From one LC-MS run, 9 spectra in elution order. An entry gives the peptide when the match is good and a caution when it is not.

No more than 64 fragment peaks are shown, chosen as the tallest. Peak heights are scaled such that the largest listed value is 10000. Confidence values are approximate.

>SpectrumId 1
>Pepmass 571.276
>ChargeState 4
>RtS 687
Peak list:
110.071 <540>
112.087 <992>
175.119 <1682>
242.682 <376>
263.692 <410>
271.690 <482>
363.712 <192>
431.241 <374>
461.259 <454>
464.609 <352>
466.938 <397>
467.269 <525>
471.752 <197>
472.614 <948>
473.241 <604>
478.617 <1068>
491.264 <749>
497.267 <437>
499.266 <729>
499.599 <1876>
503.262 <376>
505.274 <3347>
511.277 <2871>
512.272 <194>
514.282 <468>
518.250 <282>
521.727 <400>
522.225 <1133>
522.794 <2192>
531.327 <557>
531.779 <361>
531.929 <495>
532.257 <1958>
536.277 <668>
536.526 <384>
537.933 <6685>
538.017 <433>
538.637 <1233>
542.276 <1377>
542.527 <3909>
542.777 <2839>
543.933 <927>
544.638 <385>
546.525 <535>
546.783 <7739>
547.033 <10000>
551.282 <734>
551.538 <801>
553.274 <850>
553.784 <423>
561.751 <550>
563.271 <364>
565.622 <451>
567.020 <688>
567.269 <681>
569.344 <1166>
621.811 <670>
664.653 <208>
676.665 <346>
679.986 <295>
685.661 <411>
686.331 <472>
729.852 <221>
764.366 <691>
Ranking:
  (+229.16)-RRDS(+79.97)SEHGAGGHRPGGPSR | likely, 65%
  (+229.16)-RRDSS(+79.97)EHGAGGHRPGGPSR | unlikely, 25%
The peaks do not settle the modification site.
Taxon: Mus musculus
Peak assignments under the best match: immonium H 110.071, immonium R-NH3 112.087, y1 175.119, b2^2 271.690, b4-H3PO4^2 363.712, b6-H3PO4^2 471.752, y5 473.241, prec-H3PO4^4 546.783, prec-H3PO4^4 13C 547.033, y12^2 553.274, prec-NH3^4 567.020, prec-NH3^4 13C 567.269, y13^2 621.811, y14^2 686.331, y15^2 729.852, y16-H3PO4^2 764.366

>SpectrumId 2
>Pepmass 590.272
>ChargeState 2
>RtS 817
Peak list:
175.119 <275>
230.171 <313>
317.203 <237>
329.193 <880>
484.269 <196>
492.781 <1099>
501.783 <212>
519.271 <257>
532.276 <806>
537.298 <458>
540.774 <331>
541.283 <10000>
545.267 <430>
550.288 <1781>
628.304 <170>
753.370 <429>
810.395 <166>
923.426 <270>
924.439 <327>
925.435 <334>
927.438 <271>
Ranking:
  (+229.16)-SHT(+79.97)SEGPR | probable, 95%
Mods: a TMT 6/10/11-plex tag on the N-terminus and phosphorylation on T3 | Share of listed intensity explained: 69% | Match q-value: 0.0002 | Taxon: Mus musculus | Residues whose order the peaks leave open: H2-T3, S4-E5, G6-P7
Peak assignments: y1 175.119, cleaved tag 230.171, b1 317.203, y3 329.193, b3-H3PO4 537.298, prec-H3PO4^2 541.283, y5 545.267, y6-H3PO4 628.304, b5-H3PO4 753.370, b6-H3PO4 810.395

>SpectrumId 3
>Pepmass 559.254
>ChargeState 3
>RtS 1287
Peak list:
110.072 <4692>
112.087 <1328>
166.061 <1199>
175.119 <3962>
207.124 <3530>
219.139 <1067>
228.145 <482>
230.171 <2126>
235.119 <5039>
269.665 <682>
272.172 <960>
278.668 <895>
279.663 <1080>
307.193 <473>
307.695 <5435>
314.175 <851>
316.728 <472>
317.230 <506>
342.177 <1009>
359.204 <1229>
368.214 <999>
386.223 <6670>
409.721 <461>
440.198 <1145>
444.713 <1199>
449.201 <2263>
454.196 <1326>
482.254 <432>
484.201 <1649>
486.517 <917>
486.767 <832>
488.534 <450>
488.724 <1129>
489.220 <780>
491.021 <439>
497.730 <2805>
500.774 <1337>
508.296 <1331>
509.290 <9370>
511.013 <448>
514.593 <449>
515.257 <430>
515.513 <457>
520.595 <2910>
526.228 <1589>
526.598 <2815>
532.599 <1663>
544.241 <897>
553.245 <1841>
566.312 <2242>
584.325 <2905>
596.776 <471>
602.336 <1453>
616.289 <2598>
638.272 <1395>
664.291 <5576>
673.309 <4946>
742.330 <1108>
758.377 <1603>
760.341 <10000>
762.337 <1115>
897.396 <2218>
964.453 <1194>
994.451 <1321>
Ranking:
  (+229.16)-SS(+79.97)PTPHSGPC(+57.02)PSR | likely, 75%
  (+229.16)-S(+79.97)SPTPHSGPC(+57.02)PSR | unlikely, 25%
The peaks do not settle the modification site.
Taxon: Mus musculus
Peak assignments under the best match: immonium H 110.072, immonium R-NH3 112.087, y1 175.119, int. PH-CO 207.124, cleaved tag 230.171, int. PH 235.119, y3-NH3 342.177, y3 359.204, b2-H3PO4 386.223, b6-H3PO4^2 409.721, y8-H2O^2 440.198, y8^2 449.201, b2 484.201, y9-H2O^2 488.724, y9-NH3^2 489.220, y9^2 497.730, prec-H3PO4^3 526.598, prec-H2O^3 553.245, b4-H3PO4 584.325, y11^2 596.776, y5 616.289, b4-H2O 664.291, y6 673.309, y7-H2O 742.330, y7 760.341, y8 897.396, y9 994.451

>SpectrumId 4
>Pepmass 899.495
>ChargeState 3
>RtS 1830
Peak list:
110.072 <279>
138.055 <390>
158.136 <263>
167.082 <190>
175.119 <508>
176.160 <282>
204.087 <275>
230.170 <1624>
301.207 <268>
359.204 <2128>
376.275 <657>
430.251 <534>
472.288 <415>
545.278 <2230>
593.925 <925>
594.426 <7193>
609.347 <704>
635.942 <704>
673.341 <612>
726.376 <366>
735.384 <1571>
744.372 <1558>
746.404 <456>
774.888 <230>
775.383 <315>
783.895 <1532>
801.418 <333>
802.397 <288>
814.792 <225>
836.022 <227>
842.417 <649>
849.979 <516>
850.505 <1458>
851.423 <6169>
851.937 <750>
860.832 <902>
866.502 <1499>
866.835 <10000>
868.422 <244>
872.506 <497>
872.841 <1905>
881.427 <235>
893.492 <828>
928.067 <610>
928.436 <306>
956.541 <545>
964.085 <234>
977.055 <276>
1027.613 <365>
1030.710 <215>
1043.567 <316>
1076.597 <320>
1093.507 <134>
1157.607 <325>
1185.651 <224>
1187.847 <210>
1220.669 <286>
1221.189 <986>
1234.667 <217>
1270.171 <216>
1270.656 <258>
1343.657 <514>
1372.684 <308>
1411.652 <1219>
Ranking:
  (+229.16)-AEDGAAPSPSSET(+79.97)PK(+229.16)K(+229.16)K(+229.16) | probable, 95%
Mods: a TMT 6/10/11-plex tag on the N-terminus, phosphorylation on T13, a TMT 6/10/11-plex tag on K15, a TMT 6/10/11-plex tag on K16 and a TMT 6/10/11-plex tag on K17 | Share of listed intensity explained: 48% | Taxon: Mus musculus | Residues whose order the peaks leave open: G4-A5, P7-T13, P14-K16
Peak assignments: cleaved tag 230.170, b1 301.207, y1 376.275, b2 430.251, b3 545.278, y4^2 594.426, y5-H3PO4^2 635.942, b5 673.341, b6 744.372, y9-H3PO4^2 836.022, prec-H3PO4^3 866.835, prec-H2O^3 893.492, y11-H3PO4^2 928.067, y11^2 977.055, y14-H3PO4^2 1027.613, y14^2 1076.597, y4 1187.847, b13-H3PO4 1411.652

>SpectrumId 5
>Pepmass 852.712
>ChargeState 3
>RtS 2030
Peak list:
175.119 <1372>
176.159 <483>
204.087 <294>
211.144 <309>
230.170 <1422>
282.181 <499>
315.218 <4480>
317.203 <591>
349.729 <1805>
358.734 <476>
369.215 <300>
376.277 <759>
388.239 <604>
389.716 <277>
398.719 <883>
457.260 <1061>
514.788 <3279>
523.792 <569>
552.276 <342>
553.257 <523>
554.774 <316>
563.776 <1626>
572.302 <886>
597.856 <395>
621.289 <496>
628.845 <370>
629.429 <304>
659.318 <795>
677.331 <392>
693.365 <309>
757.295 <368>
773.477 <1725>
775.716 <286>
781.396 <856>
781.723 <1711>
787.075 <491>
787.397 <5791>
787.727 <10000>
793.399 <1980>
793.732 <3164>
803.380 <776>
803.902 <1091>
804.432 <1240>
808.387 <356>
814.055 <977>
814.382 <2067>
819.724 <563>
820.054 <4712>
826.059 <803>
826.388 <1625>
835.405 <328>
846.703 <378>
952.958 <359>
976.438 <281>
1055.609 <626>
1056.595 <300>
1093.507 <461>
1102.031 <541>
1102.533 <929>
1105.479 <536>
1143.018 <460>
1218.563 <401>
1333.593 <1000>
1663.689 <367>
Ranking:
  (+229.16)-SAS(+79.97)SDTSEELNSQDS(+79.97)PK(+229.16)R | likely, 65%
  (+229.16)-SASS(+79.97)DTSEELNSQDS(+79.97)PK(+229.16)R | unlikely, 20%
  (+229.16)-SASSDT(+79.97)SEELNSQDS(+79.97)PK(+229.16)R | unlikely, 5%
  (+229.16)-SASSDTS(+79.97)EELNSQDS(+79.97)PK(+229.16)R | unlikely, 5%
The peaks do not settle the modification site.
Taxon: Mus musculus
Peak assignments under the best match: y1 175.119, cleaved tag 230.170, y3^2 315.218, b1 317.203, y4-H3PO4^2 349.729, b2 388.239, y4-H2O^2 389.716, y4^2 398.719, b3-H3PO4 457.260, y7-H3PO4^2 514.788, y7-H2O^2 554.774, y7^2 563.776, y3 629.429, b5-H3PO4 659.318, b5 757.295, prec-H3PO4^3 820.054, prec-H2O^3 846.703, b8-H3PO4 976.438, b9-H3PO4 1105.479, b10-H3PO4 1218.563

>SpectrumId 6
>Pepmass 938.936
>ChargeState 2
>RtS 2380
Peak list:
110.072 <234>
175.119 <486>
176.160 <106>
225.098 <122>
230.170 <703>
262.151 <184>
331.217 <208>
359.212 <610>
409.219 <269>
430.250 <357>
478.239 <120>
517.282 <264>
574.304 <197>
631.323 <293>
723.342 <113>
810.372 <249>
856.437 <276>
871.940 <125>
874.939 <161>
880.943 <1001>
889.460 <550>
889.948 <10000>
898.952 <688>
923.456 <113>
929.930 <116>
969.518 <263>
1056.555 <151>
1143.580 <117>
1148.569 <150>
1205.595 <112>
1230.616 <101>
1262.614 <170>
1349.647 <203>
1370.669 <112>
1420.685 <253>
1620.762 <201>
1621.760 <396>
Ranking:
  (+229.16)-EASGGPQLSSSAS(+79.97)FSR | confident, 98%
Mods: a TMT 6/10/11-plex tag on the N-terminus and phosphorylation on S13 | Share of listed intensity explained: 82% | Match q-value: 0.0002 | Taxon: Mus musculus | Residues whose order the peaks leave open: P6-Q7, A12-S13
Peak assignments: y1 175.119, cleaved tag 230.170, y2 262.151, a1 331.217, b1 359.212, y3 409.219, b2 430.250, y4-H3PO4 478.239, b3 517.282, b4 574.304, b5 631.323, y7-H3PO4 723.342, y8-H3PO4 810.372, b7 856.437, prec-H3PO4^2 889.948, y9-H3PO4 923.456, prec-H2O^2 929.930, b8 969.518, b9 1056.555, b10 1143.580, y11-H3PO4 1148.569, y12-H3PO4 1205.595, b11 1230.616, y13-H3PO4 1262.614, y14-H3PO4 1349.647, b13-H3PO4 1370.669, y15-H3PO4 1420.685

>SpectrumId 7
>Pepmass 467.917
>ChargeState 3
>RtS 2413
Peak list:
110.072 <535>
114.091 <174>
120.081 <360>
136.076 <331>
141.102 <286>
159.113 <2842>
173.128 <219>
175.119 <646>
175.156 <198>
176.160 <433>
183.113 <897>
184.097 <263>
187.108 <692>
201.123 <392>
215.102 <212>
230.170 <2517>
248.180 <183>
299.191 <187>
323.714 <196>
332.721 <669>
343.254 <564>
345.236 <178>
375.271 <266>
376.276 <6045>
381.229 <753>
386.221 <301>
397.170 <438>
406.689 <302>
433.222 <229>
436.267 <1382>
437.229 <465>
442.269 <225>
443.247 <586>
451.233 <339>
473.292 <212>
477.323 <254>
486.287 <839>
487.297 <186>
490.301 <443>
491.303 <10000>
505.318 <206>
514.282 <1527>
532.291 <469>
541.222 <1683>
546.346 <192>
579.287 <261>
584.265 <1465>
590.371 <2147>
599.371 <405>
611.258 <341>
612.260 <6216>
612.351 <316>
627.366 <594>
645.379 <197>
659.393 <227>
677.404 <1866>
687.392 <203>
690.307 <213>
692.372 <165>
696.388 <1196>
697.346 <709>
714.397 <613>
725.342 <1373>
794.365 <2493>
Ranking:
  (+229.16)-S(+79.97)SGALSVDK(+229.16) | probable, 95%
  (+229.16)-SS(+79.97)GALSVDK(+229.16) | unlikely, 5%
The peaks do not settle the modification site.
Mods: a TMT 6/10/11-plex tag on the N-terminus, phosphorylation on S1 and a TMT 6/10/11-plex tag on K9 | Share of listed intensity explained: 75% | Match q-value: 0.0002 | Taxon: Mus musculus | Residues whose order the peaks leave open: S2-G3
Peak assignments under the best match: int. SV-CO 159.113, int. LS-CO 173.128, int. LS-H2O 183.113, int. SV 187.108, int. LS 201.123, int. VD 215.102, cleaved tag 230.170, y1 376.276, b2-H3PO4 386.221, b1 397.170, b3-H3PO4 443.247, y2-H2O 473.292, y2 491.303, b4-H3PO4 514.282, b3 541.222, a4 584.265, y3 590.371, b4 612.260, b5-H3PO4 627.366, y4-H2O 659.393, y4 677.404, a5 697.346, b6-H3PO4 714.397, b5 725.342, b6-H2O 794.365

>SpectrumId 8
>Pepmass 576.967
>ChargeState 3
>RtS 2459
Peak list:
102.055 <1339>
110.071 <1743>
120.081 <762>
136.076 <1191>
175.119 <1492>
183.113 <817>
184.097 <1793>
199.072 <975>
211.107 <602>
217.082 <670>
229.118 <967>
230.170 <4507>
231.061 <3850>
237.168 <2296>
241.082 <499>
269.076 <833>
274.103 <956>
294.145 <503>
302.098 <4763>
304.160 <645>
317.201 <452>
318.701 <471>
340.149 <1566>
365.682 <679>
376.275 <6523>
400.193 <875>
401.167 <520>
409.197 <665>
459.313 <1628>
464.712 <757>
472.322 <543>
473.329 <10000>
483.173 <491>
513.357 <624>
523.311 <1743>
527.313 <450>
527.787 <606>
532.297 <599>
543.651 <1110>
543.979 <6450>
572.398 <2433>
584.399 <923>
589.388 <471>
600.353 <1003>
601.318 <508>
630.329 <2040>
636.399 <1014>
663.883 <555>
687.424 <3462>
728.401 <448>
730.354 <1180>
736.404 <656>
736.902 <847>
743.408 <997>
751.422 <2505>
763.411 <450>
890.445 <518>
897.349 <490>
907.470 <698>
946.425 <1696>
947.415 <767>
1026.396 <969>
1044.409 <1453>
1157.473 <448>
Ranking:
  (+229.16)-SSQS(+79.97)ESEIVPK(+229.16) | probable, 90%
  (+229.16)-SS(+79.97)QSESEIVPK(+229.16) | unlikely, 10%
The peaks do not settle the modification site.
Mods: a TMT 6/10/11-plex tag on the N-terminus, phosphorylation on S4 and a TMT 6/10/11-plex tag on K11 | Share of listed intensity explained: 36% | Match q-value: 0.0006 | Taxon: Mus musculus | Residues whose order the peaks leave open: S2-Q3, S4-E7
Peak assignments under the best match: immonium E 102.055, cleaved tag 230.170, y2^2 237.168, b1 317.201, y1 376.275, y2 473.329, b3 532.297, y3 572.398, b4-H3PO4 601.318, b5-H3PO4 730.354, b6-H2O 897.349, b7-H3PO4 946.425, b7-H2O 1026.396, b7 1044.409

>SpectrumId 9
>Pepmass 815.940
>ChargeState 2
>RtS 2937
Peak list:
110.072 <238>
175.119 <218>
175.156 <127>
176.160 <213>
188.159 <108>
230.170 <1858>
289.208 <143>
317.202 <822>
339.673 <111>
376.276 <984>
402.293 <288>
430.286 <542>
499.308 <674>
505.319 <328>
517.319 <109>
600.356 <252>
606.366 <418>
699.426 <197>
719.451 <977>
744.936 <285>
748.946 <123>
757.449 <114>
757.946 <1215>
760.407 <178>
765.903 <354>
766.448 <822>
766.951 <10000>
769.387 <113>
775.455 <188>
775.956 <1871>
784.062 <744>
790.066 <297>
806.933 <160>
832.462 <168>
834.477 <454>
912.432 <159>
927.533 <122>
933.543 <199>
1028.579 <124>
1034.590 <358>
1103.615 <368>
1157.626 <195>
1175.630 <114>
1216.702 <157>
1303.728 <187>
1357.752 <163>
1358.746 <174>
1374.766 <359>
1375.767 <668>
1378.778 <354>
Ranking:
  (+229.16)-SIS(+79.97)TVDLTEK(+229.16) | likely, 80%
  (+229.16)-SIST(+79.97)VDLTEK(+229.16) | unlikely, 15%
The peaks do not settle the modification site.
Taxon: Mus musculus
Peak assignments under the best match: cleaved tag 230.170, a1 289.208, b1 317.202, y1 376.276, a2 402.293, b2 430.286, b3-H3PO4 499.308, y2 505.319, b4-H3PO4 600.356, y3 606.366, b5-H3PO4 699.426, y4 719.451, prec-H3PO4^2 766.951, prec-H2O^2 806.933, y5 834.477, b6 912.432, b7-H3PO4 927.533, y6 933.543, b8-H3PO4 1028.579, y7 1034.590, y8-H3PO4 1103.615, b9-H3PO4 1157.626, y9-H3PO4 1216.702

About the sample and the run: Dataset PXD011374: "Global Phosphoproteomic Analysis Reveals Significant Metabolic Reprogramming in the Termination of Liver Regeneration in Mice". The sample derives from Mus musculus. Liver lysed in 8 M urea, reduced, alkylated and trypsin-digested. Peptides TMT-labelled and pooled, fractionated by high-pH reverse-phase HPLC into 12 fractions, IMAC phosphopeptide enrichment, then LC-MS/MS on a Q Exactive Plus. Experimental condition: material: liver; extract: phosphopeptides (IMAC enrichment). Enzyme used for proteolysis: trypsin. Fragmentation: HCD; instrument: Q Exactive Plus.